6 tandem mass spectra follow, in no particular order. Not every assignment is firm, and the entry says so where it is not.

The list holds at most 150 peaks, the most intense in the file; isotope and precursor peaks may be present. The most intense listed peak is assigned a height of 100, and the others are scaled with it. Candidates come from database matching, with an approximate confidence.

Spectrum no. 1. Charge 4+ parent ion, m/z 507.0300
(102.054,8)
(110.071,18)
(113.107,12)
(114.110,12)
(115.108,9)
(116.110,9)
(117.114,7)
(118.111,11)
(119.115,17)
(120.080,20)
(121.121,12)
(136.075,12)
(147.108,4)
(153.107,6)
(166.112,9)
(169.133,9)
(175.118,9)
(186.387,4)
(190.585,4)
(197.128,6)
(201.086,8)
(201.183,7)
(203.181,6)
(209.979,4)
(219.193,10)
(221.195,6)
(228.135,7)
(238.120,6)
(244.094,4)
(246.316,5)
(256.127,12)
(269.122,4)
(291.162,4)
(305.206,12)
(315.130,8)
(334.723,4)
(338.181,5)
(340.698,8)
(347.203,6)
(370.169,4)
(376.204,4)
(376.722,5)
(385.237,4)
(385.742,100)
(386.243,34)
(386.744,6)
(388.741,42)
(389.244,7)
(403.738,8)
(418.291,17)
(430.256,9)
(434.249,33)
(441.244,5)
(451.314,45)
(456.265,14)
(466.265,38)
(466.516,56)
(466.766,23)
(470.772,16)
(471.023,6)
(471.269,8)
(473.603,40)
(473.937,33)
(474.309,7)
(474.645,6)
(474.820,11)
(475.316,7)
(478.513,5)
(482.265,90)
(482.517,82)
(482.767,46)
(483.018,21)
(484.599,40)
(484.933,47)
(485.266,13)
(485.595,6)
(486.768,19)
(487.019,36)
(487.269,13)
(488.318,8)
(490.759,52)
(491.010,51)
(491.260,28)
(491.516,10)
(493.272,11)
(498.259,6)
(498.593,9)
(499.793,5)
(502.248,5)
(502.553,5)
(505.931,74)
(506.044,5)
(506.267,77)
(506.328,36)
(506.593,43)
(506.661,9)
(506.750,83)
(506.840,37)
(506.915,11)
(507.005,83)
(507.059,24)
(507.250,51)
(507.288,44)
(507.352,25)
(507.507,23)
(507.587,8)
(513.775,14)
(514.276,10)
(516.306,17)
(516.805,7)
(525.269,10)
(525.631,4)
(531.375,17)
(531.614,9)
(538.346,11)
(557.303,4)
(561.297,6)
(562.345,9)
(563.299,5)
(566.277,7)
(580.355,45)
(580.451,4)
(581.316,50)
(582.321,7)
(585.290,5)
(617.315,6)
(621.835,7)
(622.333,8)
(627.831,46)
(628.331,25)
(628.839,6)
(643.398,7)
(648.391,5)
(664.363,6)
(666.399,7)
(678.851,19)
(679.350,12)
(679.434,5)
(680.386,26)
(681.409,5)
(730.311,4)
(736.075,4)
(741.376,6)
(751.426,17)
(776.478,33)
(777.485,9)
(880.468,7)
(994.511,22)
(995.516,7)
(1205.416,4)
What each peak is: 451.31 [y_1] | 580.36 [y_2] | 679.43 [y_3] | 776.48 [y_4] | 388.74 [y_4++] | 516.31 [y_7++] | 434.25 [b_1] | 581.32 [b_2] | 680.39 [b_3] | 751.43 [b_4] | 880.47 [b_5] | 994.51 [b_6] | 562.35 [y_2-H2O] | 430.26 [y_5-H2O++] | 664.36 [y_10-H2O++] | 563.30 [b_2-H2O] | 256.13 [PGT internal] | 269.12 [NPG internal] | 315.13 [AEN internal] | 370.17 [NPGT internal] | 102.05 [imm E] | 113.11 [reporter ion] | 114.11 [reporter ion] | 115.11 [reporter ion] | 116.11 [reporter ion] | 117.11 [reporter ion] | 118.11 [reporter ion] | 119.12 [reporter ion] | 121.12 [reporter ion] | 389.24 [y_4++ isotope] | 516.81 [y_7++ isotope] | 582.32 [b_2 isotope] | 777.49 [y_4 isotope] | 995.52 [b_6 isotope]
Assignment: [+304.2054]-EFVAENPGTPVEK[+304.2054]
Estimated confidence: 0.99
Elemental formula: C77[13C]14H145N21[15N]2O28
Error: -6.5 ppm
Matched intensity: 20%
From protein: Large ribosomal subunit protein uL10-like insertion domain-containing protein (PHATRDRAFT_30660, B7GBL1)
Species: Phaeodactylum tricornutum
Order not fixed by the main ion series: P7-T9

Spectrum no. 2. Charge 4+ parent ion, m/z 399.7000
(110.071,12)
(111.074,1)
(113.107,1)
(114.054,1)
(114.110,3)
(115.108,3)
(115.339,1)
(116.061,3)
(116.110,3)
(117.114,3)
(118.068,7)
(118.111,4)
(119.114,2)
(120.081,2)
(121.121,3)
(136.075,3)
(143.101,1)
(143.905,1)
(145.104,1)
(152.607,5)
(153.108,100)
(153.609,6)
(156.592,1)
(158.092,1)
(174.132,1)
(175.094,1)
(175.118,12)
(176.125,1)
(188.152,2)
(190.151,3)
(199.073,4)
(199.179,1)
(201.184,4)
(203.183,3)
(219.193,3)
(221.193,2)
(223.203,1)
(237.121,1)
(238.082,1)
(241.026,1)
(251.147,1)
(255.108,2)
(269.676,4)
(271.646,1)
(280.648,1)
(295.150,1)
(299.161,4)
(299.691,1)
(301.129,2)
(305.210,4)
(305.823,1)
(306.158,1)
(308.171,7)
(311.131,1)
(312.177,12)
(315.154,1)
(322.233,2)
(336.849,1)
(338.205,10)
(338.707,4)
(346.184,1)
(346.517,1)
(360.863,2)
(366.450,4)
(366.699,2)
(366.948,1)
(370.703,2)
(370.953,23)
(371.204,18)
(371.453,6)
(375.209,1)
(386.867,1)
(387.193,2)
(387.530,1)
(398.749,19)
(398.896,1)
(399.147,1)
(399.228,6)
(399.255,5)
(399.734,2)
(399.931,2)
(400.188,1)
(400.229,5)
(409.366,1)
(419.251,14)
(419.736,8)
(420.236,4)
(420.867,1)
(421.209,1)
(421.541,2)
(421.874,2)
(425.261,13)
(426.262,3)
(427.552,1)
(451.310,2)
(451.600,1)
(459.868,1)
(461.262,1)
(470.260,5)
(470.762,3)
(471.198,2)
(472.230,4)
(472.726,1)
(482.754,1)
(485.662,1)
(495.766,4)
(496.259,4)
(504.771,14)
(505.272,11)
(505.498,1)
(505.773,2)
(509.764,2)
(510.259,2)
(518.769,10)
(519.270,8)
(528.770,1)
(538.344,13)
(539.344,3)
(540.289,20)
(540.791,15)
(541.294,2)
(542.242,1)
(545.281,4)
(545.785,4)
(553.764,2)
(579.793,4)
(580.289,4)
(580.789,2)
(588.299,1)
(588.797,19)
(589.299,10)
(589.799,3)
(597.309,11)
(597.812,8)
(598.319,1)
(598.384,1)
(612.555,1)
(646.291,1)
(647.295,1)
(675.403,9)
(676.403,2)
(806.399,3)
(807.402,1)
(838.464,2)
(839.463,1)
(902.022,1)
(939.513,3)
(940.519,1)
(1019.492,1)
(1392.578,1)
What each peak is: 175.12 [y_1] | 312.18 [y_2] | 156.59 [y_2++] | 425.26 [y_3] | 538.34 [y_4] | 269.68 [y_4++] | 675.40 [y_5] | 338.21 [y_5++] | 838.46 [y_6] | 419.74 [y_6++] | 939.51 [y_7] | 470.26 [y_7++] | 553.76 [y_8++] | 419.25 [b_1] | 158.09 [y_1-NH3] | 295.15 [y_2-NH3] | 504.77 [y_8-H3PO4++] | 540.29 [y_9-H3PO4++] | 375.21 [p-H3PO4++++] | 110.07 [imm H] | 136.08 [imm Y] | 305.21 [cleaved tag] | 113.11 [reporter ion] | 114.11 [reporter ion] | 115.11 [reporter ion] | 116.11 [reporter ion] | 117.11 [reporter ion] | 118.11 [reporter ion] | 119.11 [reporter ion] | 121.12 [reporter ion] | 111.07 [imm H isotope] | 338.71 [y_5++ isotope] | 420.24 [y_6++ isotope] | 426.26 [y_3 isotope] | 470.76 [y_7++ isotope] | 505.27 [y_8-H3PO4++ isotope] | 505.77 [y_8-H3PO4++ 2nd isotope] | 539.34 [y_4 isotope] | 540.79 [y_9-H3PO4++ isotope] | 541.29 [y_9-H3PO4++ 2nd isotope] | 676.40 [y_5 isotope] | 839.46 [y_6 isotope] | 940.52 [y_7 isotope]
Assignment: [+304.2054]-NAS[+79.9663]TYHLLHR
Estimated confidence: 0.85
Elemental formula: C60[13C]7H107N21[15N]O21P
Error: -13.4 ppm
Matched intensity: 36%
From protein: Protein LTV1 homolog (PHATRDRAFT_37596, B7G379)
Species: Phaeodactylum tricornutum
Order not fixed by the main ion series: none

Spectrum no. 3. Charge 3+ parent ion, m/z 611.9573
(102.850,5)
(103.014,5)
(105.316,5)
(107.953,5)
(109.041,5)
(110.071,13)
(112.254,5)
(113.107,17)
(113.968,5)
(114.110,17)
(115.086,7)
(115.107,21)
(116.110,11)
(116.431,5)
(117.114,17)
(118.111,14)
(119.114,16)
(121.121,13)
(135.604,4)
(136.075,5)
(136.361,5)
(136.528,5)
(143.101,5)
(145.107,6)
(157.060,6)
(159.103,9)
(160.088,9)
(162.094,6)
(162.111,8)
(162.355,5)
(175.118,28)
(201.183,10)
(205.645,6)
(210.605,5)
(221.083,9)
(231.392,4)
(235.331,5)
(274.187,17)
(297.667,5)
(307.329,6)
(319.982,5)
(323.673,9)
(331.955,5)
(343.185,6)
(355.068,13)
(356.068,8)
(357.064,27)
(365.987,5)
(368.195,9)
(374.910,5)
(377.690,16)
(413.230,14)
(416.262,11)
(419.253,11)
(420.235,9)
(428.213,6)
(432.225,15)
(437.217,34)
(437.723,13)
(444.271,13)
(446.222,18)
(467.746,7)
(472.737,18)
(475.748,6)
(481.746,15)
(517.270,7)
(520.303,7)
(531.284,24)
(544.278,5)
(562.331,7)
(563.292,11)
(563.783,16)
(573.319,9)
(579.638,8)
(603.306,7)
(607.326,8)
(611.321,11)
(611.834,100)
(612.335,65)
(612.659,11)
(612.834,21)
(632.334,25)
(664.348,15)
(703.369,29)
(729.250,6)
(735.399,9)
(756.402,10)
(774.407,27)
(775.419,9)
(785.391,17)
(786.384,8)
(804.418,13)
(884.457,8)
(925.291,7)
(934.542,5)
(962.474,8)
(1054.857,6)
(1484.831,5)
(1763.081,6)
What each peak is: 175.12 [y_1] | 274.19 [y_2] | 531.28 [y_5] | 632.33 [y_6] | 703.37 [y_7] | 774.41 [y_8] | 419.25 [b_1] | 520.30 [b_2] | 607.33 [b_3] | 664.35 [b_4] | 735.40 [b_5] | 343.19 [y_7-H2O++] | 756.40 [y_8-H2O] | 804.42 [b_6-H3PO4] | 962.47 [b_8-H3PO4] | 113.11 [reporter ion] | 114.11 [reporter ion] | 115.11 [reporter ion] | 116.11 [reporter ion] | 117.11 [reporter ion] | 118.11 [reporter ion] | 119.11 [reporter ion] | 121.12 [reporter ion]
Assignment: [+304.2054]-NTSGAS[+79.9663]SAAATGAEVR
Estimated confidence: 0.65
Next best: [+304.2054]-NTSGASS[+79.9663]AAATGAEVR, probability 0.35
The fragments leave the site open.
From protein: CUE domain-containing protein (PTTT1_LOCUS3880, A0A8J9RYQ3)
Species: Phaeodactylum tricornutum

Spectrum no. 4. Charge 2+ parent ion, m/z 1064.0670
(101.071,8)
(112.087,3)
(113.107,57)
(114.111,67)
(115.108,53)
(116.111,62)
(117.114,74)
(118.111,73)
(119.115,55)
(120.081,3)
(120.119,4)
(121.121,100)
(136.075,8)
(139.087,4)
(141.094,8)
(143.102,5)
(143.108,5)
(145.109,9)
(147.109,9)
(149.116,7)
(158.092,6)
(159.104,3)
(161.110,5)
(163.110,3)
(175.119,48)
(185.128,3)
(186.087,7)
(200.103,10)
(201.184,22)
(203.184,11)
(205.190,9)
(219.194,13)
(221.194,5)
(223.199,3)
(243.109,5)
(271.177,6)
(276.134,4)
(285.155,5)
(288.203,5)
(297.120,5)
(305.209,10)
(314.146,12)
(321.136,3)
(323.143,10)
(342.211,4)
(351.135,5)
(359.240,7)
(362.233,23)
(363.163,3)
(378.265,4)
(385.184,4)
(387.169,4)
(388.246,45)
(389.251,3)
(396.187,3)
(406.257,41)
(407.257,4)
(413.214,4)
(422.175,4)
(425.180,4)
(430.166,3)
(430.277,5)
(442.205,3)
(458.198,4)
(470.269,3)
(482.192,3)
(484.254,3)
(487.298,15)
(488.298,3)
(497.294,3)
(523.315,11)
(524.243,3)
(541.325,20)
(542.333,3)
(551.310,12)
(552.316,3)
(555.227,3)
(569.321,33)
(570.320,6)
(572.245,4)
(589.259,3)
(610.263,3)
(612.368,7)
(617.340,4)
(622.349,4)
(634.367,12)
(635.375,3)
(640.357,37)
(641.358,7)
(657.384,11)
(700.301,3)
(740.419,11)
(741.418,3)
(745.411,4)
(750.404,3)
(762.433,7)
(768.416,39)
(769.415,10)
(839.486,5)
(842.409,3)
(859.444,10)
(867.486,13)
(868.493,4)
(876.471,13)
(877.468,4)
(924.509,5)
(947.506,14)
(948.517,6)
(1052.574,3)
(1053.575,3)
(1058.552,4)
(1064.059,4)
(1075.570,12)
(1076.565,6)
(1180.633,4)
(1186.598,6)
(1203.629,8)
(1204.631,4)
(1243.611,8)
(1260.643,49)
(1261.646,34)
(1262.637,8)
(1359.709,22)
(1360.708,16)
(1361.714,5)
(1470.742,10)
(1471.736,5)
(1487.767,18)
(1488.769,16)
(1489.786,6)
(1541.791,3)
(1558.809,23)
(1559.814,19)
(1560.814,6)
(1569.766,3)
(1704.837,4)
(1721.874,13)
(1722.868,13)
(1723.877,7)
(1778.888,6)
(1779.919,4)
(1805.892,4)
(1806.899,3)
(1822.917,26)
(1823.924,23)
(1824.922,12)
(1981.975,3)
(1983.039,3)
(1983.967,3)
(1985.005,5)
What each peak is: 175.12 [y_1] | 288.20 [y_2] | 359.24 [y_3] | 430.28 [y_4] | 487.30 [y_5] | 634.37 [y_6] | 762.43 [y_7] | 876.47 [y_8] | 947.51 [y_9] | 1075.57 [y_10] | 1203.63 [y_11] | 1260.64 [y_12] | 1359.71 [y_13] | 1487.77 [y_14] | 1558.81 [y_15] | 1721.87 [y_16] | 406.26 [b_1] | 569.32 [b_2] | 640.36 [b_3] | 768.42 [b_4] | 867.49 [b_5] | 924.51 [b_6] | 1052.57 [b_7] | 1180.63 [b_8] | 158.09 [y_1-NH3] | 271.18 [y_2-NH3] | 342.21 [y_3-NH3] | 470.27 [y_5-NH3] | 617.34 [y_6-NH3] | 859.44 [y_8-NH3] | 1058.55 [y_10-NH3] | 1186.60 [y_11-NH3] | 1243.61 [y_12-NH3] | 1470.74 [y_14-NH3] | 1541.79 [y_15-NH3] | 1704.84 [y_16-NH3] | 551.31 [b_2-H2O] | 622.35 [b_3-H2O] | 750.40 [b_4-H2O] | 1822.92 [b_15-NH3] | 378.27 [a_1] | 541.33 [a_2] | 612.37 [a_3] | 740.42 [a_4] | 1064.06 [p++] | 185.13 [AL internal] | 186.09 [GQ internal] | 200.10 [AQ internal] | 243.11 [NQ internal] | 276.13 [QF internal] | 285.16 [QVG internal] | 314.15 [GQQ internal] | 385.18 [GQQA internal] | 413.21 [QVGQ internal] | 442.21 [QQAN internal] | 101.07 [imm Q] | 112.09 [imm R-NH3] | 136.08 [imm Y] | 113.11 [reporter ion] | 114.11 [reporter ion] | 115.11 [reporter ion] | 116.11 [reporter ion] | 117.11 [reporter ion] | 118.11 [reporter ion] | 119.12 [reporter ion] | 120.12 [reporter ion] | 121.12 [reporter ion] | 407.26 [b_1 isotope] | 488.30 [y_5 isotope] | 542.33 [a_2 isotope] | 552.32 [b_2-H2O isotope] | 570.32 [b_2 isotope] | 635.38 [y_6 isotope] | 641.36 [b_3 isotope] | 741.42 [a_4 isotope] | 769.42 [b_4 isotope] | 868.49 [b_5 isotope] | 877.47 [y_8 isotope] | 948.52 [y_9 isotope] | 1053.58 [b_7 isotope] | 1076.57 [y_10 isotope] | 1204.63 [y_11 isotope] | 1261.65 [y_12 isotope] | 1360.71 [y_13 isotope] | 1361.71 [y_13 2nd isotope] | 1471.74 [y_14-NH3 isotope] | 1488.77 [y_14 isotope] | 1559.81 [y_15 isotope] | 1560.81 [y_15 2nd isotope] | 1722.87 [y_16 isotope] | 1723.88 [y_16 2nd isotope] | 1823.92 [b_15-NH3 isotope] | 1824.92 [b_15-NH3 2nd isotope]
Assignment: [+304.2054]-TYAQVGQQANQFGAALR
Estimated confidence: 0.99
Elemental formula: C86[13C]7H147N28[15N]O28
Error: +0.9 ppm
Matched intensity: 80%
Order not fixed by the main ion series: none

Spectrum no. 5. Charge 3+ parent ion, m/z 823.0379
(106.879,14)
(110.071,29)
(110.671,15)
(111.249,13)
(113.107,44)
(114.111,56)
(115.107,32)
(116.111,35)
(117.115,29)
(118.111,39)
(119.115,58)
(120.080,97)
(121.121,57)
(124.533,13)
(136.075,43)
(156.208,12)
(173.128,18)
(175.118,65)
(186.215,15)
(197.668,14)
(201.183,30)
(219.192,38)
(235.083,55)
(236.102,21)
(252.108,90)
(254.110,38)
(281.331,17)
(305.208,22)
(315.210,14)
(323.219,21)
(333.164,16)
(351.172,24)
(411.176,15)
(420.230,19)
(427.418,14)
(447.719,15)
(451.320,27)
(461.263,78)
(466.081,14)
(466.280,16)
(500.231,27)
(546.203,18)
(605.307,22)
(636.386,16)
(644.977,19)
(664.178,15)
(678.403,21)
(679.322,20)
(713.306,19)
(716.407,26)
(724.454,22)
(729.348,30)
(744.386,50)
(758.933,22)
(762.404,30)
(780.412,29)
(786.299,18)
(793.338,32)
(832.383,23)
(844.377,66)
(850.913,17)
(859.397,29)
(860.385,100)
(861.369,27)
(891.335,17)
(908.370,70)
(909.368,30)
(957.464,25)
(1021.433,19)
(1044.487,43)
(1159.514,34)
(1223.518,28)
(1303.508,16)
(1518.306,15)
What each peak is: 175.12 [y_1] | 793.34 [y_6] | 908.37 [y_7] | 1223.52 [y_10] | 713.31 [b_4] | 860.39 [b_5] | 1044.49 [b_7] | 729.35 [y_6-CH4SO] | 844.38 [y_7-CH4SO] | 891.34 [y_7-NH3] | 957.46 [y_8-CH4SO] | 1159.51 [y_10-CH4SO] | 461.26 [b_2-H3PO4] | 762.40 [b_5-H3PO4] | 832.38 [a_5] | 500.23 [PSSLD internal] | 113.11 [reporter ion] | 114.11 [reporter ion] | 115.11 [reporter ion] | 116.11 [reporter ion] | 117.12 [reporter ion] | 118.11 [reporter ion] | 119.12 [reporter ion] | 121.12 [reporter ion] | 909.37 [y_7 isotope]
Assignment: [+304.2054]-SS[+79.9663]PGFPSSLDSIDNEEM[+15.9949]VR
Estimated confidence: 0.80
Next best: [+304.2054]-S[+79.9663]SPGFPSSLDSIDNEEM[+15.9949]VR, probability 0.10
The fragments leave the site open.
From protein: RING-type domain-containing protein (PHATRDRAFT_43132, B7FQR0)
Species: Phaeodactylum tricornutum

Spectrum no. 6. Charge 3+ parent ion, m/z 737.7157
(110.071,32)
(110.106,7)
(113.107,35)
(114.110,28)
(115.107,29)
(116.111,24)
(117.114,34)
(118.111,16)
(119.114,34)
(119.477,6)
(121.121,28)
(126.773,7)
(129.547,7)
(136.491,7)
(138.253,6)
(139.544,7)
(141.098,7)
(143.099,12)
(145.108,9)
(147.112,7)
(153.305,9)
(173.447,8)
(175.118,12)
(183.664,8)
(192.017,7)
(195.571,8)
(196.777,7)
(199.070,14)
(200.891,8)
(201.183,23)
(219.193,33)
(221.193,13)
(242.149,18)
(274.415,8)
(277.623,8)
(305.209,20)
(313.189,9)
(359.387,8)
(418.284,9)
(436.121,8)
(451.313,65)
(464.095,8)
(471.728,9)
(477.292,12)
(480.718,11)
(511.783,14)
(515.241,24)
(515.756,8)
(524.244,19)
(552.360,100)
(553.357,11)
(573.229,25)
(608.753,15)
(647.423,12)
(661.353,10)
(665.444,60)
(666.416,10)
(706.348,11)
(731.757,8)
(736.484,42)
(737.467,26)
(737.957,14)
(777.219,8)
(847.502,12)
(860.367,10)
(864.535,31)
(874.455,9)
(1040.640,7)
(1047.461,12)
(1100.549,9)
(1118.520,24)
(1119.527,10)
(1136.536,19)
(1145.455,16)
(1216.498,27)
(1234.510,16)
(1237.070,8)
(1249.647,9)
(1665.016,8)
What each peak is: 451.31 [y_1] | 552.36 [y_2] | 665.44 [y_3] | 864.54 [y_5] | 477.29 [b_2] | 860.37 [b_5] | 1234.51 [b_9] | 847.50 [y_5-NH3] | 1145.46 [b_8-H2O] | 1136.54 [b_9-H3PO4] | 1216.50 [b_9-H2O] | 305.21 [cleaved tag] | 113.11 [reporter ion] | 114.11 [reporter ion] | 115.11 [reporter ion] | 116.11 [reporter ion] | 117.11 [reporter ion] | 118.11 [reporter ion] | 119.11 [reporter ion] | 121.12 [reporter ion]
Assignment: [+304.2054]-TATS[+79.9663]DSESAIQAITK[+304.2054]
Estimated confidence: 0.60
Next best: [+304.2054]-TAT[+79.9663]SDSESAIQAITK[+304.2054], probability 0.30; [+304.2054]-TATSDS[+79.9663]ESAIQAITK[+304.2054], probability 0.10
The fragments leave the site open.
From protein: Uncharacterized protein (PTTT1_LOCUS27864, A0A8J9T5F6)
Species: Phaeodactylum tricornutum

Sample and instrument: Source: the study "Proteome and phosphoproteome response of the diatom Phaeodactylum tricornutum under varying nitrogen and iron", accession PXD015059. The sample was obtained from Phaeodactylum tricornutum. The sample was digested using trypsin. Mass spectrometer used: LTQ Orbitrap Velos.